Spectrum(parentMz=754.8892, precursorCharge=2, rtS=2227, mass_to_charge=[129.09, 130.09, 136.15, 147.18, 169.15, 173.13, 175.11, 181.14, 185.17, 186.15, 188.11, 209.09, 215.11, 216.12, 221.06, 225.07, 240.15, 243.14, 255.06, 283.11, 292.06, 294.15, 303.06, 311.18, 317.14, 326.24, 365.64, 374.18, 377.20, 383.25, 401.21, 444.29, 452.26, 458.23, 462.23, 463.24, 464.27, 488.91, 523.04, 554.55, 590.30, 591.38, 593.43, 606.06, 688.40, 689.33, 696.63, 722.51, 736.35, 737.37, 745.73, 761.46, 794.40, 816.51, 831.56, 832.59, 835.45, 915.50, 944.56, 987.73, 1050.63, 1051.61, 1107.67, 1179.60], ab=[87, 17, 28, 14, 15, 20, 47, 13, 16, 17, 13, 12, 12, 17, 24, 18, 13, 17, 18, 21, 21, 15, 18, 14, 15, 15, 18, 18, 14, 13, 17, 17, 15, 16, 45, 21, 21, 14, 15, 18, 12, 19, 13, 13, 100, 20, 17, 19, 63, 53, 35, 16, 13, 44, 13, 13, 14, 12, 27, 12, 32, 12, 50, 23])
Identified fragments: 175.11: y1 +R, 591.38: y5, 688.40: y6 +P, 816.51: y7 +K, 944.56: y8 +Q, 1107.67: y9 +Y, 554.55: y9++, 303.06: b4, 374.18: a5, 745.73: precursor-H2O++, 136.15: immonium Y, 689.33: y6 13C
Candidate: GMGGVYQKPLATMR (confidence 0.98)
Modifications: none
Chemical formula: C65H109N19O18S2
Calculated monoisotopic mass: 1507.7639 Da
Error: -0.1 ppm
Bond coverage: 7 of 13
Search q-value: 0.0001
Protein: Luciferase-like domain-containing protein (MSMEI_0725, I7F6J0)
Species: Mycolicibacterium smegmatis
Observed mass: 1507.764 Da
Order not fixed by the main ion series: G1-G4, L10-M13

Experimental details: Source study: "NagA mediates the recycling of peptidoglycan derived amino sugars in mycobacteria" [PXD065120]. The specimen is from Mycolicibacterium smegmatis. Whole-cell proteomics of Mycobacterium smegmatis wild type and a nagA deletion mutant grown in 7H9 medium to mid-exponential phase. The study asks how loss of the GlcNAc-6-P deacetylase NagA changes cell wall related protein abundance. The protein sample was treated with trypsin for digestion. The instrument was Orbitrap Fusion. The fragment scans are low resolution (about ±0.5 m/z).